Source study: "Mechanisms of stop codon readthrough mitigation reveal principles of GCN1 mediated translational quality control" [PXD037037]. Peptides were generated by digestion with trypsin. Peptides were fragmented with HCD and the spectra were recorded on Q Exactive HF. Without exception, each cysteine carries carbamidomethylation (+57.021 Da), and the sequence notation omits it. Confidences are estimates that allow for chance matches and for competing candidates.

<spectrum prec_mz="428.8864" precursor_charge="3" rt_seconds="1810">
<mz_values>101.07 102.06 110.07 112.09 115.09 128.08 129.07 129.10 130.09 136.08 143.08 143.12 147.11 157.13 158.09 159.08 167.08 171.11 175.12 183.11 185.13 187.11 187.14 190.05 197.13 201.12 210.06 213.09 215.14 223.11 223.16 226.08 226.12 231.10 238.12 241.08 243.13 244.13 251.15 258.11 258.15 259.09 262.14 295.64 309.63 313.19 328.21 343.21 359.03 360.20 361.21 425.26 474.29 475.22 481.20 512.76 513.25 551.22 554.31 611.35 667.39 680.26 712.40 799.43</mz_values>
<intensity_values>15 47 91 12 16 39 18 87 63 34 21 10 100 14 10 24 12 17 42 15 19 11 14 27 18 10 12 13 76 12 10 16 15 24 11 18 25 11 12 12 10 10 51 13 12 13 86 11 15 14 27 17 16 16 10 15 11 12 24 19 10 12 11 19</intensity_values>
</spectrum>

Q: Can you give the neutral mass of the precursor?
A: The value is 1283.637 Da, the product of (m/z − 1.00728) and 3.

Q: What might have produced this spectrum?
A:
- LEENSTHIVDK (0.99)

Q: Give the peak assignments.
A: Imm-E 102.06; Imm-H 110.07; y(1)-H2O 129.10; y(1)-NH3 130.09; y(1) 147.11; a(2) 215.14; b(2) 243.13; y(2)-H2O 244.13; y(2) 262.14; y(3) 361.21; y(4) 474.29; y(9)-H2O^2+ 512.76; y(9)-NH3^2+ 513.25; y(5) 611.35; y(6) 712.40; y(7) 799.43